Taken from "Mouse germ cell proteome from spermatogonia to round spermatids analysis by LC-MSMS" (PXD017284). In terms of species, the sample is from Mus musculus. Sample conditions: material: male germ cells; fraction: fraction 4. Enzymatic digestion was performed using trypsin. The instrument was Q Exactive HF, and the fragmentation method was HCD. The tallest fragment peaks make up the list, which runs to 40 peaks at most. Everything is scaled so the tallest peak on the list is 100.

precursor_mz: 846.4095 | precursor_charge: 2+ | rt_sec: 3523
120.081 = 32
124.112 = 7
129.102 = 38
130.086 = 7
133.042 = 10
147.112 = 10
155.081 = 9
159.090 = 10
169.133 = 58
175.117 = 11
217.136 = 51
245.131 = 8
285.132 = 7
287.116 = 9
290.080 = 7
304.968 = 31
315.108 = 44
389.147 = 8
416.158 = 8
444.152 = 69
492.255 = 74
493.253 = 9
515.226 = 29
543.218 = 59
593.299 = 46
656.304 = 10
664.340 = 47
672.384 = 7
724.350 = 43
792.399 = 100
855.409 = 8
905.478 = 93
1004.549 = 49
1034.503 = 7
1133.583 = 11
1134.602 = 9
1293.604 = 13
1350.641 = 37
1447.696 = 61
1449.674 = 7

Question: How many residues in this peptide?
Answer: The peptide is 15 residues long.

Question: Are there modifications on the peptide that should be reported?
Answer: Yes, specifically carbamidomethylation on C5.

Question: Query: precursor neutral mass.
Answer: 1690.804 Da. Working: subtract the proton mass 1.00728 from the m/z, then multiply by 2.

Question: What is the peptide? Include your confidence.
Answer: LMPGC[+57.0215]EVIQATPYGR
Match confidence: 99%

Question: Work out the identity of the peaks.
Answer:
- 133.042: imm. C(cam)
- 155.081: internal-PG
- 175.117: y1
- 217.136: a2
- 245.131: b2
- 290.080: internal-C[+57.0215]E
- 315.108: internal-PGC[+57.0215]
- 389.147: internal-C[+57.0215]EV
- 444.152: internal-PGC[+57.0215]E
- 492.255: y4
- 543.218: internal-PGC[+57.0215]EV
- 593.299: y5
- 656.304: internal-PGC[+57.0215]EVI
- 664.340: y6
- 724.350: y13++
- 792.399: y7
- 905.478: y8
- 1004.549: y9
- 1133.583: y10
- 1350.641: y12
- 1447.696: y13

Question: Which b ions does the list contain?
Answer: b2.

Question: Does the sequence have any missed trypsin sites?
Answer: The peptide contains none.

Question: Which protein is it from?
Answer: DENN domain-containing protein 4C (Dennd4c, A6H8H2), residues 111 to 125.

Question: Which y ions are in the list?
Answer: y1, y4, y5, y6, y7, y8, y9, y10, y12 and y13.